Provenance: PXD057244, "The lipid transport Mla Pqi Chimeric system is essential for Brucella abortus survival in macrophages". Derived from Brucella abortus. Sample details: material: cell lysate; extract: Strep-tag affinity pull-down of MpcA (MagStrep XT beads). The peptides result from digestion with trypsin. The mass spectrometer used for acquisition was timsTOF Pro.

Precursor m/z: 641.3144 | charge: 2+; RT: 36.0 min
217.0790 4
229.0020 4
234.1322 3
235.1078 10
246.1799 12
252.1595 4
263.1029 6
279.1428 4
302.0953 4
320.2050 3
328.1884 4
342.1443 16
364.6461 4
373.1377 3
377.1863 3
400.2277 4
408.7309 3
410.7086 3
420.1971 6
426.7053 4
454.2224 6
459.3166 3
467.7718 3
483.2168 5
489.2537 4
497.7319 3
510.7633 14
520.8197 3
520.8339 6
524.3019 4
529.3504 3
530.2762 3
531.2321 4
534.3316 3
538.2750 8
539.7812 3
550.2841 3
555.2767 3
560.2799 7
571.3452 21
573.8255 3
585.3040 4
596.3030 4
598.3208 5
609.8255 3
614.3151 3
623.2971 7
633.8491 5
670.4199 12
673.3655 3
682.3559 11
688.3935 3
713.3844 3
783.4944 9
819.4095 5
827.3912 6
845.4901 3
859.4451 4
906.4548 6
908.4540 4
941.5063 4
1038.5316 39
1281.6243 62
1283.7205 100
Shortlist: {"DFLSHNLLHGE": "high"}
Formula: C57H84N16O18
Share of listed intensity explained: 24%
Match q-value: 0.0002
Taxon: Brucella abortus
Neutral mass: 1280.614 Da
Order not fixed by the main ion series: D1-F2, N6-L7, H9-E11
Fragment ions:
a(2)	235.1078
b(2)	263.1029
y(3)	342.1443
b(9)-H2O^2	530.2762
y(6)	682.3559
y(7)	819.4095
b(7)	827.3912
y(8)	906.4548
prec	1281.6243